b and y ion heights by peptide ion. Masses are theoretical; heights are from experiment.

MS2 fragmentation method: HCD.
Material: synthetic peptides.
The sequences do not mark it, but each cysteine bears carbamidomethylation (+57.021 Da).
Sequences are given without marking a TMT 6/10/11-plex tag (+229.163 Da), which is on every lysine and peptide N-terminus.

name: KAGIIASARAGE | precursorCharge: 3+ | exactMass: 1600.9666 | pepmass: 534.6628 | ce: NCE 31
          mz     Relative   annotation
======================================
     414.789          999         b4++
     506.850          709         b6++
     471.331          689         b5++
     661.326          579           y7
     358.247          470         b3++
     774.410          420           y8
     550.366          380         b7++
     294.218          220         b1++
     329.736          220         b2++
     205.082          210           y2
     590.289          180           y6
     585.884          170         b8++
     148.060          150           y1
     944.516          120          y10
     276.119           80           y3
    1015.553           70          y11
     887.495           60           y9
     432.220           50           y4
     503.257           50           y5
END

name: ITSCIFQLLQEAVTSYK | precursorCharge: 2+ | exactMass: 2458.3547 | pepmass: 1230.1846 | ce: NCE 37
          mz     Relative   annotation
======================================
     376.276          999           y1
     691.365          859           b4
    1079.576          819           b7
     804.449          719           b5
     727.419          699           y4
     343.254          609           b1
     951.517          500           b6
    1192.660          480           b8
     626.371          430           y3
     539.339          390           y2
     897.524          320           y6
     444.302          290           b2
     826.487          240           y5
    1154.625          240           y8
     531.334          230           b3
    1267.710          230           y9
    1026.567          220           y7
    1305.744          220           b9
    1380.794          150          y10
    1433.802           90          b10
    1562.845           90          b11
    1508.852           60          y11
    1633.882           60          b12
    1655.921           60          y12
    1008.537           40        y15++
END

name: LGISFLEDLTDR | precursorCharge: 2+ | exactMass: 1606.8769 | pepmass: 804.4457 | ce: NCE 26
          mz     Relative   annotation
======================================
     504.278          999           y4
     175.119          919           y1
    1104.614          629           b8
     343.254          390           b1
    1433.773          330          b11
     513.360          300           b3
     619.305          220           y5
    1265.637          220          y11
    1095.532          210           y9
     989.587          180           b7
     747.460          130           b5
     400.276          120           b2
     600.392          110           b4
     860.544          100           b6
     748.347           50           y6
     290.146           40           y2
     391.194           40           y3
    1208.616           30          y10
    1318.746           30          b10
END

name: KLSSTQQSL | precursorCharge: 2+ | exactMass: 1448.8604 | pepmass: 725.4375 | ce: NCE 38
          mz     Relative   annotation
======================================
     616.374          999         b7++
     552.345          949         b6++
     659.890          330         b8++
     488.316          320         b5++
     587.428          180           b1
     437.792          150         b4++
    1103.682          150           b6
     219.134          130           y2
     132.102          110           y1
     975.624           90           b5
     874.576           80           b4
     700.512           70           b2
     787.544           60           b3
     347.193           40           y3
    1231.741           20           b7
END

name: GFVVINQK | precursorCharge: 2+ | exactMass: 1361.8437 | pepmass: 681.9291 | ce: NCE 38
          mz     Relative   annotation
======================================
     632.397          999           b4
     533.328          959           b3
     434.260          729           b2
     618.377          669           y3
     731.461          500           y4
     376.276          440           y1
     745.481          410           b5
     287.192          360           b1
     830.530          350           y5
     504.334          310           y2
     859.524          190           b6
     929.598          140           y6
     987.582           90           b7
    1076.667           50           y7
END

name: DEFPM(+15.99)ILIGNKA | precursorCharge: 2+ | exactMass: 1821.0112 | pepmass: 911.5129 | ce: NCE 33
          mz     Relative   annotation
======================================
     474.240          999           b2
     621.308          799           b3
     618.377          609           y4
     345.197          420           b1
     731.461          300           y5
     844.545          260           y6
     447.313          170           y2
     561.356          130           y3
     957.629           80           y7
    1201.718           80           y9
     718.361           70           b4
     865.396           50           b5
     866.989           50        b11++
     978.480           50           b6
     601.362           40         y9++
    1091.564           40           b7
    1204.649           30           b8
    1348.786           20          y10
     674.897           10        y10++
    1261.670           10           b9
    1477.829           10          y11
END

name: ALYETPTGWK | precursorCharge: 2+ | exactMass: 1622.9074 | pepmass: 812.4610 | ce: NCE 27
          mz     Relative   annotation
======================================
     817.477          999           y5
     807.445          759           b5
     414.291          679           b2
     706.397          639           b4
     301.207          440           b1
     918.525          440           y6
     577.355          390           b3
     376.276          360           y1
    1210.631          290           y8
    1047.567          270           y7
     619.377          190           y3
    1323.715          190           y9
     562.355          120           y2
    1005.545           90           b7
     720.424           70           y4
    1248.646           70           b9
    1062.567           50           b8
END

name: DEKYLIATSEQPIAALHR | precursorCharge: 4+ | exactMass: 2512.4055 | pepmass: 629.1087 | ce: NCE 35
          mz     Relative   annotation
======================================
     554.326          999         b5++
     610.868          939         b6++
     567.336          759           y5
     777.473          689           y7
     646.387          679         b7++
     497.784          370         b4++
     696.911          310         b8++
     175.119          260           y1
     496.299          240           y4
     804.948          230        b10++
     389.240          220         y7++
     680.420          190           y6
     868.977          170        b11++
     740.427          150         b9++
     416.252          110         b3++
     425.262          110           y3
     312.178          100           y2
     345.197           60           b1
     284.172           50         y5++
     760.433           50        y14++
     905.532           30           y8
     340.714           20         y6++
     474.240           20           b2
    1107.645           20           b5
    1220.729           20           b6
     248.653           10         y4++
    1034.574           10           y9
END

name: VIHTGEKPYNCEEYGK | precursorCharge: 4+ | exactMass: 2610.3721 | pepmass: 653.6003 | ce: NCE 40
          mz     Relative   annotation
======================================
     433.297          999           y2
     596.361          619           y3
     612.379          579         b7++
     442.323          490           b2
     725.403          280           y4
     329.239          260           b1
     408.589          210        b7+++
     290.194          200         b3++
     376.276          200           y1
     579.382          190           b3
     799.459          150        b10++
     533.308          140       b10+++
     340.718          120         b4++
     433.750          120         b6++
     854.446           80           y5
     866.493           70           b6
     369.229           60         b5++
     440.940           60        b8+++
     495.294           60        b9+++
     586.652           50       b11+++
     629.666           50       b12+++
     742.437           50         b9++
     943.995           40        b12++
     680.429           30           b4
    1014.476           30           y6
     298.684           20         y3++
     660.906           20         b8++
     672.680           20       b13+++
     873.450           20        y10++
     966.482           20        y12++
    1008.517           20        b13++
    1128.519           20           y7
    1388.635           20           y9
     737.451           10           b5
     879.474           10        b11++
END